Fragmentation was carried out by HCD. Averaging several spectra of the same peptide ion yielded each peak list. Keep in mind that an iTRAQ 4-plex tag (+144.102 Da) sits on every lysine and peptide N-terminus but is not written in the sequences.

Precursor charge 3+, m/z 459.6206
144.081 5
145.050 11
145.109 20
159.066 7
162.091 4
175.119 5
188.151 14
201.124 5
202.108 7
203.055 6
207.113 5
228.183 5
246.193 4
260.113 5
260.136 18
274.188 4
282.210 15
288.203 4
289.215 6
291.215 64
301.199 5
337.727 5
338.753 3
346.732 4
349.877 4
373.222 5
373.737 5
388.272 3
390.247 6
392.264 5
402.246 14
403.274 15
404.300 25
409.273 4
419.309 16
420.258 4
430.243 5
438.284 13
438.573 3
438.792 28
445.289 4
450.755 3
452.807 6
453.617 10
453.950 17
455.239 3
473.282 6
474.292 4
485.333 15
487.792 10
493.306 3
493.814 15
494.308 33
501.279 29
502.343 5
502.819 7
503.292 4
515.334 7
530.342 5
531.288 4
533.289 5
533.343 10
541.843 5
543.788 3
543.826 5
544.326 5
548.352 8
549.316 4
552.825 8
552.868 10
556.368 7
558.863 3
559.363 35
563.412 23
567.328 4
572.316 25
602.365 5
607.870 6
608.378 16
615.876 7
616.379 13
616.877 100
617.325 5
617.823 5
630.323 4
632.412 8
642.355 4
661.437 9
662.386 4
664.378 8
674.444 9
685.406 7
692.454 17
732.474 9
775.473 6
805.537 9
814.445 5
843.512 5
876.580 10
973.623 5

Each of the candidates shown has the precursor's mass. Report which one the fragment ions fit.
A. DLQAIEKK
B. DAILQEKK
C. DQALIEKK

A fits best.

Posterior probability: 0.99
Assigned peaks: whole tag 145.109 | b1 260.136 | y1-17 274.188 | y2^2+ 282.210 | y1 291.215 | y3-18^2+ 337.727 | y3^2+ 346.732 | b2 373.222 | int EK 402.246 | y4^2+ 403.274 | y5^2+ 438.792 | parent-18^3+ 453.617 | parent-17^3+ 453.950 | a3 473.282 | a3 M+1 474.292 | y6-18^2+ 493.814 | y6-17^2+ 494.308 | b3 501.279 | y6^2+ 502.819 | int IEK 515.334 | b7^2+ 543.826 | a4 544.326 | y7^2+ 559.363 | y2 563.412 | b4 572.316 | y3-18 674.444 | b5 685.406 | y3 692.454 | y4 805.537 | b6 814.445 | y5 876.580